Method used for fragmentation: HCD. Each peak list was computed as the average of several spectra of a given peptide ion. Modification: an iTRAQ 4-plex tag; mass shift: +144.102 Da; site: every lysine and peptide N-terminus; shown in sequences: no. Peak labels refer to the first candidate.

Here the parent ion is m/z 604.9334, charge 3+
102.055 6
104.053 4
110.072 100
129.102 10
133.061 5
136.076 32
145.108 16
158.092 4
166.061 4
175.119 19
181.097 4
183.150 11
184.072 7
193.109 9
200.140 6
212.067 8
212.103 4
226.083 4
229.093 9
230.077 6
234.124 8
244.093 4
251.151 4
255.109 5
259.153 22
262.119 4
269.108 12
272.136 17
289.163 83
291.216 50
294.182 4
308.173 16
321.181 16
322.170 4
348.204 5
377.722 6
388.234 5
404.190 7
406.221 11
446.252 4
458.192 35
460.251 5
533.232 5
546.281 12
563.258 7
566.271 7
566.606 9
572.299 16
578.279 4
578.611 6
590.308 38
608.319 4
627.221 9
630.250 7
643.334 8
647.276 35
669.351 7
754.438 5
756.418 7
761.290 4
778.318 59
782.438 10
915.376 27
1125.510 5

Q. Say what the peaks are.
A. 110.072 (imm H) | 289.163 (y2) | 778.318 (y6) | 590.308 (b4-H3PO4) | 458.192 (y7++) | 647.276 (y5) | 915.376 (y7) | 259.153 (b1) | 175.119 (y1) | 272.136 (y2-NH3) | 145.108 (cleaved tag) | 269.108 (int. HM) | 406.221 (b2) | 563.258 (y9++) | 630.250 (y5-NH3) | 404.190 (y3) | 230.077 (int. DN) | 102.055 (imm E) | 533.232 (y4) | 1125.510 (y9) | 348.204 (int. PIH) | 104.053 (imm M) | 158.092 (y1-NH3) | 244.093 (int. NE) | 251.151 (int. IH) | 761.290 (y6-NH3) | 226.083 (int. NE-H2O)

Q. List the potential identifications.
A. NFTT[Phospho]PIHMNEDNR
P(correct): 85%
Close rivals: NFT[Phospho]TPIHMNEDNR, probability 15%

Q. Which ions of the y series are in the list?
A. y1, y2, y3, y4, y5, y6, y7 and y9.

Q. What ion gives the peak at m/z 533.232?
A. For m/z 533.232, the assignment is y4: the last 4 residues (EDNR), charge 1+.

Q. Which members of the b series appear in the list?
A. b1 and b2.